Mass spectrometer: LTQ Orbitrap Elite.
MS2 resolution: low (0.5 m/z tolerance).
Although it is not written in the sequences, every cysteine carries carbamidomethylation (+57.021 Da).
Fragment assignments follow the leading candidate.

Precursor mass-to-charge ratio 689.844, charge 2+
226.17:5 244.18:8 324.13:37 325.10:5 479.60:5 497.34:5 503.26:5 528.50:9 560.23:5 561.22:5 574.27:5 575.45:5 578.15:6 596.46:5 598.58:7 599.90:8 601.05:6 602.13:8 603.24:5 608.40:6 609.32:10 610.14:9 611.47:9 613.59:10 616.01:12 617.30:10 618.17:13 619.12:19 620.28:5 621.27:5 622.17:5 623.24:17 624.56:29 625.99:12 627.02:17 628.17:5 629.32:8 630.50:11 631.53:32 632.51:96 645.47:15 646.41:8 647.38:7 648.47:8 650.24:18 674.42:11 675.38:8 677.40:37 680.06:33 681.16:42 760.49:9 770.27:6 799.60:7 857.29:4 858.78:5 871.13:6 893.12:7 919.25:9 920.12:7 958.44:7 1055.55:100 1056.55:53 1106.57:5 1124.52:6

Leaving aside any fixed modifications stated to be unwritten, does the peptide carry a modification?
Yep: phosphorylation on S2.

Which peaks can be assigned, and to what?
503.26 (y4+) | 760.49 (y7+) | 958.44 (y9+) | 1055.55 (y10+) | 528.50 (y10++) | 324.13 (b2+) | 619.12 (b5+) | 1124.52 (y11-H3PO4+) | 226.17 (b2-H3PO4+) | 602.13 (b5-NH3+) | 608.40 (b6-H3PO4+) | 497.34 (b10-H3PO4++) | 1106.57 (b11-H3PO4+) | 681.16 (parent-H2O++) | 620.28 (b5+ M+1) | 1056.55 (y10+ M+1)

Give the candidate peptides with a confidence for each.
* RS(+79.97)PPTSGLQSLR 99%

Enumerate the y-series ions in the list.
y4, y7, y9 and y10.

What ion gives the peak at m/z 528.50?
The peak at m/z 528.50 is the ion y10++, which here means the last 10 residues (PPTSGLQSLR), charge 2+.

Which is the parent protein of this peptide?
Fos-related antigen 2 (Fosl2, P47930), residues 199 to 210.

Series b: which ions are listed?
b2 and b5.